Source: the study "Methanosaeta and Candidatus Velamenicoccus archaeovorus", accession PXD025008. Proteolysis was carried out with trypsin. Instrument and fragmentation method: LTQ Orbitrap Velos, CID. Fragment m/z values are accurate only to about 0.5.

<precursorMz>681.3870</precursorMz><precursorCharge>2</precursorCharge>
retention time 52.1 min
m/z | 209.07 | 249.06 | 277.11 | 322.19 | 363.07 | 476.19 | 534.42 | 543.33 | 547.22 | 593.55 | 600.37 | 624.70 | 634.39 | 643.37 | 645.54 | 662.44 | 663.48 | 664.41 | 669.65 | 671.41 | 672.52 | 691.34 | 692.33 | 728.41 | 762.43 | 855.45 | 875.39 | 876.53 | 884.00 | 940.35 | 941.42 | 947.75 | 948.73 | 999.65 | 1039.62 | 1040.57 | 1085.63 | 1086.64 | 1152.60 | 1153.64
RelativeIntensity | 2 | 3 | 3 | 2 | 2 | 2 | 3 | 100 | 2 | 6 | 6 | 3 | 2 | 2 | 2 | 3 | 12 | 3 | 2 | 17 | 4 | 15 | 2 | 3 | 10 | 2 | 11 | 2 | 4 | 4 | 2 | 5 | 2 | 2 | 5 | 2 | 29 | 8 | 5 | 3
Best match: LYPIIAGSALTDK
P(correct): 0.99
Mods: none; Precursor mass error: -0.6 ppm; Share of listed intensity explained: 74%; Bonds covered: 8 of 12; Neutral mass: 1360.759 Da
Explained peaks: 249.06 (a2); 277.11 (b2); 363.07 (y3); 476.19 (y4); 543.33 (y11 2+); 547.22 (y5); 600.37 (b5); 634.39 (y6); 671.41 (b6); 691.34 (y7); 692.33 (y7 isotope); 728.41 (b7); 762.43 (y8); 875.39 (y9); 876.53 (y9 isotope); 999.65 (b10); 1085.63 (y11); 1086.64 (y11 isotope)